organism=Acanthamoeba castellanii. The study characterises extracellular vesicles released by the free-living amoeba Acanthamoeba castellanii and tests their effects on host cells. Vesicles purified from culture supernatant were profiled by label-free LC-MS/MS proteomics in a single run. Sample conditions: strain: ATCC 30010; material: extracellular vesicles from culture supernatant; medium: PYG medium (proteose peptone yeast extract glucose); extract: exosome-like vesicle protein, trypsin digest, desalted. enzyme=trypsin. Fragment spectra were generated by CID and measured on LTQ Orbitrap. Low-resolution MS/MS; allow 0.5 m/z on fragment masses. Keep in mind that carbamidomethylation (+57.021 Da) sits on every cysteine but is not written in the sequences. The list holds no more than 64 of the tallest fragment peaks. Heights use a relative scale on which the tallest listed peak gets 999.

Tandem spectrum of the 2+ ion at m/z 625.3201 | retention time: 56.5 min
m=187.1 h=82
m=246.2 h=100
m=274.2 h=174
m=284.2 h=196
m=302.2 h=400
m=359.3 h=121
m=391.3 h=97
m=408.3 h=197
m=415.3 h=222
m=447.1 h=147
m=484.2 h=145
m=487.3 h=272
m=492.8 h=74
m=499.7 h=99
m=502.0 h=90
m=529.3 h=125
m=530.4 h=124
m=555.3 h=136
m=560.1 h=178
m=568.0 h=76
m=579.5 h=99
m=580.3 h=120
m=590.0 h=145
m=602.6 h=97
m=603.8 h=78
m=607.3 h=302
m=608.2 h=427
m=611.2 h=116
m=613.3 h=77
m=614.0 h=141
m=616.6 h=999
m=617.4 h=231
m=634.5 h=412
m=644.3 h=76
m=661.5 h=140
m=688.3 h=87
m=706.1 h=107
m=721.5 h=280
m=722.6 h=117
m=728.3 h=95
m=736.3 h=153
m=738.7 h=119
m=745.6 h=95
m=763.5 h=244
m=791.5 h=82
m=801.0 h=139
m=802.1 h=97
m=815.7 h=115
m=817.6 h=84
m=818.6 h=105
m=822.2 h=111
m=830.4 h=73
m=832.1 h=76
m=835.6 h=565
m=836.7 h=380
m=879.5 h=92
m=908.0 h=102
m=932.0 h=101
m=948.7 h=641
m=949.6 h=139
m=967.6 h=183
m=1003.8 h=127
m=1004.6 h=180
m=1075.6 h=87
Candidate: DWLNSFGAIAR 99%
Formula: C57H84N16O16 | Precursor mass error: +0.4 ppm | Matched intensity: 51% | Bond coverage: 9 of 10 | Organism: Acanthamoeba castellanii | Residues the ladder does not order: G7-A8
Peak assignments:
parent-H2O++: 616.6
y9: 948.7
y8: 835.6
y6: 634.5
b2: 302.2
y8 13C: 836.7
y7: 721.5
y5: 487.3
b6: 763.5
b3: 415.3
b2-H2O: 284.2
b9: 1004.6
a2: 274.2
y9 13C: 949.6
b4: 529.3
y3: 359.3
y7 13C: 722.6
y2: 246.2
b10: 1075.6
y8-H2O: 817.6
y10++: 568.0